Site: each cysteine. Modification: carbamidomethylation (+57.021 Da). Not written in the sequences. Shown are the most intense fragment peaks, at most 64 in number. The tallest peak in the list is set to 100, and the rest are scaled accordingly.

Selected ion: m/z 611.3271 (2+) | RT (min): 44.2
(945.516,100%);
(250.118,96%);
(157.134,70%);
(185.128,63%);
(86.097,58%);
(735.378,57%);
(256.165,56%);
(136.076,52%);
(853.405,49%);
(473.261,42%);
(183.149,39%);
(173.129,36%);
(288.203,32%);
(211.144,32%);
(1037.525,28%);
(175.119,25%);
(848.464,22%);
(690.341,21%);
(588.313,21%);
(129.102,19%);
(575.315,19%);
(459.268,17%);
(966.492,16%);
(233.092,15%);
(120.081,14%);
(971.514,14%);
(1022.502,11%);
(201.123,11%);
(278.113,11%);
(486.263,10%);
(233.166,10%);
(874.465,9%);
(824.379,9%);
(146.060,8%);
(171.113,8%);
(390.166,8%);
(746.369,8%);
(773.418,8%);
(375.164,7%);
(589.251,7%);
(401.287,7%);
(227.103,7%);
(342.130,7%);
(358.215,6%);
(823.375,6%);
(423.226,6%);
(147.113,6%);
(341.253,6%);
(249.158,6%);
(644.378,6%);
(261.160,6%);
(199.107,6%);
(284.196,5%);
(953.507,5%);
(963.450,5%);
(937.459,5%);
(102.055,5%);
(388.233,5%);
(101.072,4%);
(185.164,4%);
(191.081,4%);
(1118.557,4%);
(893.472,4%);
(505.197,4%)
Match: AIAIYDATDLR (99%)
Theoretical neutral mass: 1220.6401 Da | Precursor error: -0.4 ppm | Backbone bonds with an ion: 7 of 10 | Measured neutral mass: 1220.640 Da | Order not shown by the fragments: A1-I2, A7-D9
Ions assigned: y(1) = 175.119 | y(2) = 288.203 | y(5) = 575.315 | y(6) = 690.341 | y(7) = 853.405 | y(8) = 966.492 | y(9) = 1037.525 | b(2) = 185.128 | b(3) = 256.165 | y(4)-18 = 486.263 | a(2) = 157.134 | immonium L/I = 86.097 | immonium Y = 136.076
Probably mixed in: NYPLFEAVNR (2+), giving b(2) = 278.113 | b(3) = 375.164 | y(3) = 388.233 | y(4) = 459.268 | y(5) = 588.313 | y(6) = 735.378 | y(7) = 848.464 | y(8) = 945.516

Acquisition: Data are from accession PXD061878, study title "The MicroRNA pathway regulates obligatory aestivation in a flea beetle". The analysed material came from Psylliodes chrysocephalus. Sample conditions: material: whole body, adult females (pool of 4). The enzyme used for digestion was trypsin. Which instrument and fragmentation? Q Exactive and HCD.